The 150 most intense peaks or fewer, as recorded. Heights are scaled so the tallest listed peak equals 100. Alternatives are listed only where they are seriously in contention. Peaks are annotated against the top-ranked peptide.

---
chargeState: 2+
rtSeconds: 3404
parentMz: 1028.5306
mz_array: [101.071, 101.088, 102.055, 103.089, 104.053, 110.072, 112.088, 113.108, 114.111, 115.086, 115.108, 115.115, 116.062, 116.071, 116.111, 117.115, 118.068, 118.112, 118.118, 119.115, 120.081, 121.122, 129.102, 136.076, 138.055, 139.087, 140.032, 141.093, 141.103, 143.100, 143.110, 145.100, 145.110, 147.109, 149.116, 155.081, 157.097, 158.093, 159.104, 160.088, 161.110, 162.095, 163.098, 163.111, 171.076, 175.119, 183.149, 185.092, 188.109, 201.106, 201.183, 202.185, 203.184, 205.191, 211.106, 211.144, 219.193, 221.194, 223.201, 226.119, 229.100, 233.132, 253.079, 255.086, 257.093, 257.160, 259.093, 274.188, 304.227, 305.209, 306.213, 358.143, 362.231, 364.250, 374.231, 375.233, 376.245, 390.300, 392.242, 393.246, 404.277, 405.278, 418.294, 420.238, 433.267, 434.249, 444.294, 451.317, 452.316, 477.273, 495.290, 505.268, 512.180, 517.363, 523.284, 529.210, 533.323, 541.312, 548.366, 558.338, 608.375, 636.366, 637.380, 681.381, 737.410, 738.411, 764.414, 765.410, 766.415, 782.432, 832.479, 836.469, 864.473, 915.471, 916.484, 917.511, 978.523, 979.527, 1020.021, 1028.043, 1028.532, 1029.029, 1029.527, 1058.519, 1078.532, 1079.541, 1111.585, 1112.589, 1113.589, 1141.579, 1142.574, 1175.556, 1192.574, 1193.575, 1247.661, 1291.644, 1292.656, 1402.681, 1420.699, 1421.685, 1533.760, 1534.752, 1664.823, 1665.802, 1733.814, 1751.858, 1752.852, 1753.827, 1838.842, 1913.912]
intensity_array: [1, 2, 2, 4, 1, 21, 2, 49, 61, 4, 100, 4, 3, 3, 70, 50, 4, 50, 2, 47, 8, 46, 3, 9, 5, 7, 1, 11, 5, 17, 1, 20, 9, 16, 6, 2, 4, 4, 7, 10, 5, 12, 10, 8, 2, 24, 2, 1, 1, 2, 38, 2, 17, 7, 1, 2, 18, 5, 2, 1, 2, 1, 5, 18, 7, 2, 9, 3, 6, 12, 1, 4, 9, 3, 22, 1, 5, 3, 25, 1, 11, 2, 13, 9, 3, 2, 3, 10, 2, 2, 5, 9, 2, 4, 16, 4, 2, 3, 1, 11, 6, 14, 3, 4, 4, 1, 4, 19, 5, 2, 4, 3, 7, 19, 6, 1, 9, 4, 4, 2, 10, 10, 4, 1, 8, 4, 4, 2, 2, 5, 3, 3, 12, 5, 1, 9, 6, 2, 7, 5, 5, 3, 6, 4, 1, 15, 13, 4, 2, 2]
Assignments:
175.12	y1
274.19	y2
444.29	y4
558.34	y5
915.47	y8
1078.53	y9
1192.57	y10
1291.64	y11
1420.70	y12
1533.76	y13
1664.82	y14
392.24	b1
523.28	b2
636.37	b3
765.41	b4
864.47	b5
978.52	b6
1141.58	b7
158.09	y1-NH3
257.16	y2-NH3
541.31	y5-NH3
1175.56	y10-NH3
1402.68	y12-H2O
505.27	b2-H2O
364.25	a1
495.29	a2
608.38	a3
737.41	a4
1113.59	a7
1020.02	parent-NH3++
1028.53	parent++
358.14	internal PME
529.21	internal PMENG
102.06	imm E
104.05	imm M
112.09	imm R-NH3
136.08	imm Y
113.11	reporter
114.11	reporter
115.11	reporter
115.12	reporter
116.11	reporter
117.12	reporter
118.11	reporter
118.12	reporter
119.12	reporter
121.12	reporter
393.25	b1 isotope
738.41	a4 isotope
766.42	b4 isotope
979.53	b6 isotope
1029.03	parent++ isotope
1029.53	parent++ 2nd isotope
1079.54	y9 isotope
1142.57	b7 isotope
1193.58	y10 isotope
1292.66	y11 isotope
1534.75	y13 isotope
Candidate peptides:
1. [+304.2054]-SMLEVNYPMENGIVR (0.99)
Modified residues: an iTRAQ 8-plex tag on the N-terminus | Elemental formula: C82[13C]7H146N23[15N]O27S2 | Bonds covered: 11 of 14 | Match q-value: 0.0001 | Protein match: Actin-related protein 2 (ACTR2, P61160) | Location: 66-80 | Protein's organism: Homo sapiens | Observed mass: 2055.047 Da | Order taken from the database: P8-E10, G12-I13

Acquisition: Species of origin: Homo sapiens. Experimental condition: material: uterosacral ligament connective tissue. Proteins were cut into peptides with trypsin. Mass spectrometer: Q Exactive.